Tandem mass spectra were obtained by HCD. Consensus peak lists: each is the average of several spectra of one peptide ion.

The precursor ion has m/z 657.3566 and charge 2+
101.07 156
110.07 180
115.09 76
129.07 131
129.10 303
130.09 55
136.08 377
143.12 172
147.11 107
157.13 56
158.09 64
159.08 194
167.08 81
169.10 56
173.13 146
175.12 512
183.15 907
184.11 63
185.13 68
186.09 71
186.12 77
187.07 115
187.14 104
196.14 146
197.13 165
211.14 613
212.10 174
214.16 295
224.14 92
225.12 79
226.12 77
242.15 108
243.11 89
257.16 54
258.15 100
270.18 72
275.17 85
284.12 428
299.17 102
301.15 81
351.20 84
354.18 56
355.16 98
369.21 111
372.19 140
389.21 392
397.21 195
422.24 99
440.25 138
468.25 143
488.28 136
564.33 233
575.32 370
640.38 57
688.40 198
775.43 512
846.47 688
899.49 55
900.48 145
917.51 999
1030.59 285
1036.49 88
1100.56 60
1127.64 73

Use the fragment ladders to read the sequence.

The precursor ion at m/z 657.3566 carries charge 2+, so its neutral mass is 1312.699 Da.

y-ion series, C-terminus onward, starting at 19.018 (water plus a proton):
y1 147.11: +128.09 = K
y2 275.17: +128.06 = Q
y3 389.21: +114.04 = N
y4 488.28: +99.07 = V
y5 575.32: +87.04 = S
y6 688.40: +113.08 = L/I
y7 775.43: +87.03 = S
y8 846.47: +71.04 = A
y9 917.51: +71.04 = A
y10 1030.59: +113.08 = L/I
y11 1127.64: +97.05 = P
The gap from the last y ion to the whole peptide (MH+) is 186.07, which corresponds to a gap, perhaps W, or A + D, or E + G

b series from the N-terminal end, starting value H+ (1.007):
b? 187.07: +186.06 = a gap, perhaps W, or A + D, or E + G
b? 284.12: +97.05 = P
b? 397.21: +113.09 = L/I
b? 468.25: +71.04 = A

That gives <gap 186.06>PLAASLSVNQK; these steps do not settle the rest. Leu and Ile weigh the same, so both are written L.

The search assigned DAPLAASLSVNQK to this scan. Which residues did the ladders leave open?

The gap of 186.06 is DA, calculated 186.064.
The peptide's calculated mass is 1312.699 Da.

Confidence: 0.99
Matched peaks:
mz,ion
147.11,y1
275.17,y2
389.21,y3
488.28,y4
575.32,y5
688.40,y6
775.43,y7
846.47,y8
917.51,y9
1030.59,y10
1127.64,y11
564.33,y11^2+
187.07,b2
284.12,b3
397.21,b4
468.25,b5
129.10,y1-H2O
130.09,y1-NH3
257.16,y2-H2O
258.15,y2-NH3
372.19,y3-NH3
899.49,y9-H2O
900.48,y9-NH3
159.08,a2
369.21,a4
440.25,a5
157.13,internal LA-CO
169.10,internal AP
183.15,internal PL-CO
185.13,internal LA
211.14,internal PL
243.11,internal NQ
301.15,internal SVN
101.07,imm Q